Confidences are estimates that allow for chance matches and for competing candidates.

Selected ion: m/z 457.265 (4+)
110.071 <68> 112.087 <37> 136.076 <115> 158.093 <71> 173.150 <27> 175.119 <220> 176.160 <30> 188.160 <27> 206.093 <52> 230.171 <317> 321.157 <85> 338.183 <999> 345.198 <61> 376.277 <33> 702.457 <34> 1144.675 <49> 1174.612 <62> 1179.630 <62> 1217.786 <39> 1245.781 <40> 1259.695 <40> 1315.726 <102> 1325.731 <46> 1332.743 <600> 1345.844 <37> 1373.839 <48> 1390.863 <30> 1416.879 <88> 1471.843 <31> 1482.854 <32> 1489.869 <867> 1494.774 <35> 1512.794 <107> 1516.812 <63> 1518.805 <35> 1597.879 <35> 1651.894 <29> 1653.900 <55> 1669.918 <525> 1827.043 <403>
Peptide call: [TMT6plex]-DK[TMT6plex]EGK[TMT6plex]QDYR
Conf.: near certain, 99%
Mods: a TMT 6/10/11-plex tag on the N-terminus, a TMT 6/10/11-plex tag on K2 and a TMT 6/10/11-plex tag on K5
Bond coverage: 6 of 8
Taxon: Homo sapiens
Ion assignments: 112.087 [imm R-17], 136.076 [imm Y], 158.093 [y1-17], 175.119 [y1], 230.171 [whole tag], 321.157 [y2-17], 338.183 [y2], 345.198 [b1], 702.457 [b2], 1217.786 [a5], 1245.781 [b5], 1345.844 [a6], 1373.839 [b6], 1471.843 [b7-17]

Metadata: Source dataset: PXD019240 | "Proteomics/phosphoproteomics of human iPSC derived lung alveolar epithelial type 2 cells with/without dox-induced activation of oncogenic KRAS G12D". This one is from Homo sapiens. The sample: strain: iPSC line with NKX2-1 GFP and SFTPC tdTomato reporters; material: iPSC-derived alveolar epithelial type 2 cells; genotype: doxycycline-inducible KRAS G12D in AAVS1; extract: whole proteome; tmt mix: doxycycline vs vehicle. Proteins were proteolysed with trypsin. These spectra were measured on Q Exactive HF-X. The software merged each recognised isotope cluster into one peak at charge 1.